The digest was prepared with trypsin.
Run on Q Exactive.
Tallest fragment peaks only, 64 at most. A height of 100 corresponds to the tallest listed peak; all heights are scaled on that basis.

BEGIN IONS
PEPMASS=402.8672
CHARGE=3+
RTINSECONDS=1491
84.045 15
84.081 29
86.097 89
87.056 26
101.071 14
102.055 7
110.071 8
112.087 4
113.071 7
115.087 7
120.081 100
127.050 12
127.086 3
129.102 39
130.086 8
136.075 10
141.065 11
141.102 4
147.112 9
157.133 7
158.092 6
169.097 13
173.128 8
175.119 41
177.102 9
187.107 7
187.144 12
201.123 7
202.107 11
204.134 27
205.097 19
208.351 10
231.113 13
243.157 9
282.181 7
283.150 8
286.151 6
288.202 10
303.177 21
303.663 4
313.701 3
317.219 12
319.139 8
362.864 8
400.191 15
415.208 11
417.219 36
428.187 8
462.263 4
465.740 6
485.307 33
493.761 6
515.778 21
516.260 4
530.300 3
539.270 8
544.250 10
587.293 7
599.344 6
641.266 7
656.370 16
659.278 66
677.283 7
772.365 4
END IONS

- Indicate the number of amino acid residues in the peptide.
  A total of 9 residues.

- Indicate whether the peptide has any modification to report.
  No, there is none to report.

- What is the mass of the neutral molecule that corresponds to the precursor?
  M = (m/z − 1.00728) × 3 = 1205.580 Da.

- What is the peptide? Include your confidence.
  EFREDLNQR - 99%

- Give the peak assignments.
  m/z 84.045: immonium E-H2O
m/z 86.097: immonium L/I
m/z 87.056: immonium N
m/z 101.071: immonium Q
m/z 102.055: a1
m/z 112.087: immonium R-NH3
m/z 120.081: immonium F
m/z 158.092: y1-NH3
m/z 175.119: y1
m/z 286.151: y2-NH3
m/z 303.177: y2
m/z 400.191: y3-NH3
m/z 415.208: b3-H2O
m/z 417.219: y3
m/z 465.740: y7(2+)
m/z 530.300: y4
m/z 539.270: y8(2+)
m/z 544.250: b4-H2O
m/z 659.278: b5-H2O
m/z 677.283: b5
m/z 772.365: b6-H2O

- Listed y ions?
  y1, y2, y3, y4, y7 and y8.

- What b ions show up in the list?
  b5.

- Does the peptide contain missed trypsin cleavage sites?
  Yes, 1: after R3.